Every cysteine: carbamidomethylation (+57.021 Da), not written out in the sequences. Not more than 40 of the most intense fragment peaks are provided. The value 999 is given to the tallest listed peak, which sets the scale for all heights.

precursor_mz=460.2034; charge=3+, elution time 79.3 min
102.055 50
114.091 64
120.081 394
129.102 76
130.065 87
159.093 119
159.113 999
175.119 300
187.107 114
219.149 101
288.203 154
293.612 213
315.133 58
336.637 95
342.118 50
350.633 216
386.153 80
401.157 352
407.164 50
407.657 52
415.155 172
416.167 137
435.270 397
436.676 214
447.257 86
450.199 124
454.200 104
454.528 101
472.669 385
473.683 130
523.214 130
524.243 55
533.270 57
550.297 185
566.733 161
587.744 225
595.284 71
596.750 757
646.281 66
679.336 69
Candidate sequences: {"SVFVDNEDFLR plus a calcium ion in place of two protons (+37.947 Da), site not determined": "probable, 90%"}
Species: Marchantia polymorpha
Fragment assignments:
m/z 102.055: immonium E
m/z 120.081: immonium F
m/z 159.113: a2
m/z 175.119: y1
m/z 187.107: b2
m/z 288.203: y2
m/z 435.270: y3
m/z 454.200: precursor-H2O^3
m/z 454.528: precursor-NH3^3
m/z 473.683: y7^2
m/z 523.214: y8^2
m/z 533.270: y4-NH3
m/z 550.297: y4
m/z 587.744: y9-H2O^2
m/z 596.750: y9^2
m/z 646.281: y10^2
m/z 679.336: y5

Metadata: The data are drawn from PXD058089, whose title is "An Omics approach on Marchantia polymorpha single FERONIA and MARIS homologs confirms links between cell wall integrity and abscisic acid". The material is from Marchantia polymorpha. Enzyme used for proteolysis: trypsin. The instrument was Q Exactive Plus, and the fragmentation method was HCD.